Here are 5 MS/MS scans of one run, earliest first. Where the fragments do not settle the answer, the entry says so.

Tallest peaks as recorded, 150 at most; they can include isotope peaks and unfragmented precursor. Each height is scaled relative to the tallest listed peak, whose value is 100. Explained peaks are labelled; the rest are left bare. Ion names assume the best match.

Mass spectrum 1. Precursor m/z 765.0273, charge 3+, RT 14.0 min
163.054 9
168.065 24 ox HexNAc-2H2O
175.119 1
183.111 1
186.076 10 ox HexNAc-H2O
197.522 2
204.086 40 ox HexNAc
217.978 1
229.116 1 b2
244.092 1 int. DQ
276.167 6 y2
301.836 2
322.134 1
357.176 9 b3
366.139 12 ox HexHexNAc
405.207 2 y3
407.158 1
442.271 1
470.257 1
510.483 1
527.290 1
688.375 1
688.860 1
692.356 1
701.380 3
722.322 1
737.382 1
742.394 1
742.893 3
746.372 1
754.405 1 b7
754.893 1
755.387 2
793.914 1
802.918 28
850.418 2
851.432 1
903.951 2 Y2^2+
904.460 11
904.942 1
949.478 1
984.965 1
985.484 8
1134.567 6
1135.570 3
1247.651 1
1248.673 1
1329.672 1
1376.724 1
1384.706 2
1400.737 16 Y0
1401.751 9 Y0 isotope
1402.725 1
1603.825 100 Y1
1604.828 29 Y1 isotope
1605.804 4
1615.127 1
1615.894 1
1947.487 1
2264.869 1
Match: LDQLGQVKN[+892.3172]ETR (0.90)
Modifications: an N-glycan of composition HexNAc2Hex3 on N9; Formula: C92H157N21O46; Calculated mass: 2292.0592 Da; Cleavages seen: 5 of 11; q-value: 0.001

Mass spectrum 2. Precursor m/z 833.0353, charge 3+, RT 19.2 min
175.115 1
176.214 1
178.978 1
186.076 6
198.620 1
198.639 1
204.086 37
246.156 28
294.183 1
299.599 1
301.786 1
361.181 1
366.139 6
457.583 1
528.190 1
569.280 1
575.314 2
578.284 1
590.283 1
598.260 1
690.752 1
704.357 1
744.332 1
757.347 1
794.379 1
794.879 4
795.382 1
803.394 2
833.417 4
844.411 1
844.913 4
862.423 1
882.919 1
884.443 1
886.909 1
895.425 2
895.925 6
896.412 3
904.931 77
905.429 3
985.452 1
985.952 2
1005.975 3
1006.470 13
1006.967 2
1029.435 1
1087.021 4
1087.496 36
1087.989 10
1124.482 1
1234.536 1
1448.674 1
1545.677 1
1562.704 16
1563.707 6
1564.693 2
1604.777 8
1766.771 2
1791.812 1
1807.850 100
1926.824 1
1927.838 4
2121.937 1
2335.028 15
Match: no reliable match

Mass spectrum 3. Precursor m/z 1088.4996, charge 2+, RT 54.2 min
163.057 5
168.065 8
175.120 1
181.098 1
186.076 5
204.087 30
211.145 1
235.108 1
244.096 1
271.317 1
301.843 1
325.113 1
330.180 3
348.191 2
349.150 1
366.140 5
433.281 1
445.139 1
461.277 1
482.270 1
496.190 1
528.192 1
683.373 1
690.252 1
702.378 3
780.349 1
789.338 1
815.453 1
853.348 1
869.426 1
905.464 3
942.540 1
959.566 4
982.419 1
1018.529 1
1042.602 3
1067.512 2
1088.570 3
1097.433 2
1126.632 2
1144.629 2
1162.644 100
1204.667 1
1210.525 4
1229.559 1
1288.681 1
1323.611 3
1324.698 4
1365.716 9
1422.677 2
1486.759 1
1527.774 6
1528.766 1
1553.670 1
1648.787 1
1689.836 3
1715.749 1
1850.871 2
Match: no reliable match

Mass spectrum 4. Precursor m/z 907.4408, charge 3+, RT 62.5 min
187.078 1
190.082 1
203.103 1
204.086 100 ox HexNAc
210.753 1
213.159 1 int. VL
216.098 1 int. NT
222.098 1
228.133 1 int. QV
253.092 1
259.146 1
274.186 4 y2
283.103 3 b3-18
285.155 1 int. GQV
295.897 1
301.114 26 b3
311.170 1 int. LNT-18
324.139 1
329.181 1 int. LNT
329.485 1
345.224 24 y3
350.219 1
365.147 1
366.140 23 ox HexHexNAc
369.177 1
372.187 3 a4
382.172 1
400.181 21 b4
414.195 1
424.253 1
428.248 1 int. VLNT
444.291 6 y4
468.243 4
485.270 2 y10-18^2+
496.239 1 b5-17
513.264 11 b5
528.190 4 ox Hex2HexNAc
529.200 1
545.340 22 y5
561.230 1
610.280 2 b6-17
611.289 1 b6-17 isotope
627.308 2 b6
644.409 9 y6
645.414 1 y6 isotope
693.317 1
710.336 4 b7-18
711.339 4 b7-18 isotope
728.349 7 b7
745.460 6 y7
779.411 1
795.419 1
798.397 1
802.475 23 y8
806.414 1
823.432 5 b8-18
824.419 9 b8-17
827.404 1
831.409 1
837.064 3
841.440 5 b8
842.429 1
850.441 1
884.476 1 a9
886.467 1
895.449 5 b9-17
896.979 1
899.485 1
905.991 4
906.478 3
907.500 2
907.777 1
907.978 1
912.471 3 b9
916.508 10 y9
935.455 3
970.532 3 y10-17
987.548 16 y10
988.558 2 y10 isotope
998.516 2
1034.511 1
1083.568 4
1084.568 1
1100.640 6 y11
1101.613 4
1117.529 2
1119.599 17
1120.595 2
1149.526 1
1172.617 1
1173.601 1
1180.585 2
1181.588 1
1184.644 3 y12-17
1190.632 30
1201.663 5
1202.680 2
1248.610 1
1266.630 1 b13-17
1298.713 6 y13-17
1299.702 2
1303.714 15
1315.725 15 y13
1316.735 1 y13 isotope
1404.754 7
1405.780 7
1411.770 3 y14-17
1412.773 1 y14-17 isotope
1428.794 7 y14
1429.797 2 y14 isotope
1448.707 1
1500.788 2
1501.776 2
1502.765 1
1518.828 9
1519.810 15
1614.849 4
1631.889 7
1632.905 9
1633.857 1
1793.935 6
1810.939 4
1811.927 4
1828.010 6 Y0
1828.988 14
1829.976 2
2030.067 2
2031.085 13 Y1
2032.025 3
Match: DGQVLNTLAN[+892.3172]GTVTVAVR (0.90)
Modifications: an N-glycan of composition HexNAc2Hex3 on N10; Formula: C111H190N26O52; Calculated mass: 2719.3022 Da; Cleavages seen: 14 of 17; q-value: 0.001

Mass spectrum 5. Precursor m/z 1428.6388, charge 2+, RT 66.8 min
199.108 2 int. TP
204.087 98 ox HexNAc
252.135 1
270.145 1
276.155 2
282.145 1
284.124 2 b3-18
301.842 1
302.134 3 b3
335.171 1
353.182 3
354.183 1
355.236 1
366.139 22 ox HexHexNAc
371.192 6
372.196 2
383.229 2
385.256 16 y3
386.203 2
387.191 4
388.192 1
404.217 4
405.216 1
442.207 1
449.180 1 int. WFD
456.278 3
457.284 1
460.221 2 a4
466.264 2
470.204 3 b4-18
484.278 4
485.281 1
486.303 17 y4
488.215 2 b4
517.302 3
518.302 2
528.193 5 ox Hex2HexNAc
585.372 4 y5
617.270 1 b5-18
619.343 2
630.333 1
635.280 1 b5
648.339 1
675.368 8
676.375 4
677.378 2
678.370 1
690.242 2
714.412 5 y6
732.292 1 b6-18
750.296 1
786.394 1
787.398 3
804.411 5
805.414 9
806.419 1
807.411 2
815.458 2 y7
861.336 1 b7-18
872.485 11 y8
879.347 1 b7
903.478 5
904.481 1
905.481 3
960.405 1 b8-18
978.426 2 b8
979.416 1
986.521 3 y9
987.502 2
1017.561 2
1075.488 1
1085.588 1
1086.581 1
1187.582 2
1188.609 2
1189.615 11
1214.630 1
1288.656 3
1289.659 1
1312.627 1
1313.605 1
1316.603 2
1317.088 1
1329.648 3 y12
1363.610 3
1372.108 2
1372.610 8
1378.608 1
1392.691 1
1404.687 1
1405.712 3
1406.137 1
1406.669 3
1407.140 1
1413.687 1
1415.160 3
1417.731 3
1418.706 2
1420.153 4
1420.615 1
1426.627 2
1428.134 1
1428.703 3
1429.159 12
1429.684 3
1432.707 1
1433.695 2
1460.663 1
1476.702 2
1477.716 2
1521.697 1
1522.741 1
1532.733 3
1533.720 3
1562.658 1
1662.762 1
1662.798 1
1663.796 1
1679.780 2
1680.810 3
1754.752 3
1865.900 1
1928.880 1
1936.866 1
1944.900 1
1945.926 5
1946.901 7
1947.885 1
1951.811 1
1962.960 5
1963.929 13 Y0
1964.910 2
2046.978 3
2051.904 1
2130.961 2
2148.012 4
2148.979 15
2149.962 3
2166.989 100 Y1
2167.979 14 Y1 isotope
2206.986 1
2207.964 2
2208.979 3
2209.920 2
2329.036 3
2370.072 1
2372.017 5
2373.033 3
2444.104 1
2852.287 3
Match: ETAWFDEVN[+892.3172]GTEVTPLR (0.90)
Modifications: an N-glycan of composition HexNAc2Hex3 on N9; Formula: C121H186N24O55; Calculated mass: 2855.2495 Da; Cleavages seen: 11 of 16; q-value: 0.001

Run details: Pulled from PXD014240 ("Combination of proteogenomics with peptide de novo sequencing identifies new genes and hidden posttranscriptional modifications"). Biological source: Sordaria macrospora. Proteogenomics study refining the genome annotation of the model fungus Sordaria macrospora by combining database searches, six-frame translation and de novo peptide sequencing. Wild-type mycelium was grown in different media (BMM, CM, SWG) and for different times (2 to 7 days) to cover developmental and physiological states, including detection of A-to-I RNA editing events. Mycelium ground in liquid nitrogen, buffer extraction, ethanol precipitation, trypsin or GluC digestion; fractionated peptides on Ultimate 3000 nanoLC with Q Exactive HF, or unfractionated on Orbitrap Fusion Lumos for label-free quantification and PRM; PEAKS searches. Sample conditions: strain: R19027 (wild type); genotype: wild type; genome: PRJNA391581; material: mycelium; time: 7 days; medium: BMM liquid medium; method: trypsin digestion, pH 8. Digested with trypsin.